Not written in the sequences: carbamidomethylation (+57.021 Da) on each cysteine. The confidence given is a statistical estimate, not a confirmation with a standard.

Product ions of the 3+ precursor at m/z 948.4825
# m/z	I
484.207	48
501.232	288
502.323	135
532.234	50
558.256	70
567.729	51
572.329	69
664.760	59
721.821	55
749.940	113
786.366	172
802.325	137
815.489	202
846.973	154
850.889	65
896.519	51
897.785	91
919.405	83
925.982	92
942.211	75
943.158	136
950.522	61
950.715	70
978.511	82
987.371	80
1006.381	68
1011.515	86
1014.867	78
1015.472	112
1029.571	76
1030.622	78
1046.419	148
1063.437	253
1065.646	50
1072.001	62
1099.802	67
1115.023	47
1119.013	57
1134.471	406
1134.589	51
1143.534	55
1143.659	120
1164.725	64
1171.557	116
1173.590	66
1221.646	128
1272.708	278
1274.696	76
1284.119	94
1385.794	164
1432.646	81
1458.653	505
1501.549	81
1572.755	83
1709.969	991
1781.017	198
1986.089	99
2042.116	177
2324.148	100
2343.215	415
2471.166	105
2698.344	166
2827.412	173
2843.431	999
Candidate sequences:
1. DATNVGDEGGFAPNILENK(+86.04)EALELLK 90%
Mods: hydroxyisobutyrylation on K19
Formula: C124H199N31O45
Calculated monoisotopic mass: 2842.4236 Da
Precursor mass error: +0.7 ppm
Species: Mus musculus
Precursor neutral mass: 2842.426 Da
Peak annotations: 484.21 b5-NH3, 501.23 b5, 502.32 y4, 558.26 b6, 749.94 y12++, 802.33 b8, 815.49 y7, 846.97 y14-NH3++, 1046.42 b11-NH3, 1063.44 b11, 1115.02 b21++, 1134.47 b12, 1134.59 y20-H2O++, 1143.66 y9, 1171.56 b22++, 1221.65 y22++, 1272.71 y10, 1284.12 b24-NH3++, 1385.79 y11, 1458.65 b15, 1709.97 y14, 1781.02 y15, 2042.12 y18, 2343.22 y21, 2471.17 b23, 2843.43 p

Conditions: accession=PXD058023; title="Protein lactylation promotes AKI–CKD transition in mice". Sample species: Mus musculus. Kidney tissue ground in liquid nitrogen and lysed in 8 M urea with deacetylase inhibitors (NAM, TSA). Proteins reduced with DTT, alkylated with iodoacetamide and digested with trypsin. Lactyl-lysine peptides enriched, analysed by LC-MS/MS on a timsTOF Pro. Enzyme used for proteolysis: trypsin. Spectrometer: timsTOF Pro. Multiply charged fragments may be listed at their singly charged m/z, since the data were charge-deconvoluted.